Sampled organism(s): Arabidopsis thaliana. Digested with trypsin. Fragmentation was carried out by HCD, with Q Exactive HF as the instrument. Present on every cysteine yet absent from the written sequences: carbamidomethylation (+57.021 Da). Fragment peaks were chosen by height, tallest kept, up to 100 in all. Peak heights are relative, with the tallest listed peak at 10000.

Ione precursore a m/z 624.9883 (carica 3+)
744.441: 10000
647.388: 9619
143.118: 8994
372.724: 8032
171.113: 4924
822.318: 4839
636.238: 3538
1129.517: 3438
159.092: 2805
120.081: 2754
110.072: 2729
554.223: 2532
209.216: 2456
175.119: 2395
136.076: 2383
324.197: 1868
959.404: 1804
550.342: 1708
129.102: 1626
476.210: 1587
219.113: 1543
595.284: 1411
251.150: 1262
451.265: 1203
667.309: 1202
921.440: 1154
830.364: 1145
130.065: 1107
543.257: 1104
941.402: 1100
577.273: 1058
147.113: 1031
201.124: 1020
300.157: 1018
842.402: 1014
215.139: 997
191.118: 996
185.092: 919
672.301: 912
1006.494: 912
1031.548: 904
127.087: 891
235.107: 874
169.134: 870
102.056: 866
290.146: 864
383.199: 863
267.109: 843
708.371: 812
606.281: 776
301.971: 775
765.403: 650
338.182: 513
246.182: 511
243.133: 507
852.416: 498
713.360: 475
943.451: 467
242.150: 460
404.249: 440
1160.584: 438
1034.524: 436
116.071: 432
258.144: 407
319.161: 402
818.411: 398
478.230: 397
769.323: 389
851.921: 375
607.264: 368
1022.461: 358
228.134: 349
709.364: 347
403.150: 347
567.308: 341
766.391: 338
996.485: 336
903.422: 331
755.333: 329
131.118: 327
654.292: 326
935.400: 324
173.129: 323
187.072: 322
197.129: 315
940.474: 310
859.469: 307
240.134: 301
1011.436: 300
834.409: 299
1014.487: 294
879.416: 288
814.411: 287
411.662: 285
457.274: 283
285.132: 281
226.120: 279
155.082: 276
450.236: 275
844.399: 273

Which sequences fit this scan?
GLEYLHETADPPVIYR
Reliability: 99%

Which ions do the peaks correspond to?
102.06 -> imm(E), 110.07 -> imm(H), 136.08 -> imm(Y), 143.12 -> a2, 169.13 -> internal PV-CO, 171.11 -> b2, 175.12 -> y1, 187.07 -> internal AD, 197.13 -> internal PV, 215.14 -> internal LE-CO, 243.13 -> internal LE, 267.11 -> internal HE, 300.16 -> b3, 324.20 -> y5 2+, 338.18 -> y2, 372.72 -> y6 2+, 451.27 -> y3, 543.26 -> internal EYLH, 647.39 -> y5, 713.36 -> b6, 744.44 -> y6, 814.41 -> a7, 842.40 -> b7, 851.92 -> y14 2+, 859.47 -> y7, 943.45 -> b8, 996.49 -> b9-H2O, 1014.49 -> b9, 1031.55 -> y9, 1129.52 -> b10, 1160.58 -> y10
Further peaks fit a co-eluting peptide: HLEAGSLGSSLWCGEDR [z=3] - 251.15 -> b2, 290.15 -> y2, 476.21 -> y4, 595.28 -> b6, 636.24 -> y5, 708.37 -> b7, 822.32 -> y6, 852.42 -> b9, 935.40 -> y7